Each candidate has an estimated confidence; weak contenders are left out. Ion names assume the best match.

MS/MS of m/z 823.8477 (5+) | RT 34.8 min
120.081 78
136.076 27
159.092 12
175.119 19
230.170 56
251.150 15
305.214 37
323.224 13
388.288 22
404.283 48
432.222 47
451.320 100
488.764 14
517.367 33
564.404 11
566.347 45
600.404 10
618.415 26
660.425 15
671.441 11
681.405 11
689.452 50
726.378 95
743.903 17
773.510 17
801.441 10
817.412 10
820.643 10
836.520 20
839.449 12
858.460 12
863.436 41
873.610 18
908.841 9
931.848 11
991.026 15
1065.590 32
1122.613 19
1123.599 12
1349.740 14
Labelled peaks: immonium F at 120.081 | int. HL at 251.150 | tag ion at 305.214 | b1 at 404.283 | y4 2+ at 432.222 | y1 at 451.320 | y5 2+ at 488.764 | b2 at 517.367 | y2 at 566.347 | b3-H2O at 600.404 | b3 at 618.415 | b4-H2O at 671.441 | b4 at 689.452 | y3 at 726.378 | b11 2+ at 743.903 | b5 at 836.520 | y17 3+ at 839.449 | y4 at 863.436 | b7 at 1065.590 | b8 at 1122.613 | b10 at 1349.740
Best hit: (+304.21)-VITAFNDGLNHLDSLK(+304.21)GTFASLSELHC(+57.02)DK(+304.21)
Match confidence: secure, 99%
Alternatives: nothing close
Modifications: a TMTpro tag on the N-terminus, a TMTpro tag on K16, carbamidomethylation on C27 and a TMTpro tag on K29; Share of listed intensity explained: 71%; Cleavages seen: 15 of 28; Order taken from the database: N6-D7, L9-N10, D13-E24

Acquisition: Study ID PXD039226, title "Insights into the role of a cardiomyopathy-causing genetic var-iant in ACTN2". Sample species: Mus musculus. The sample was digested using trypsin. The instrument used was Q Exactive HF.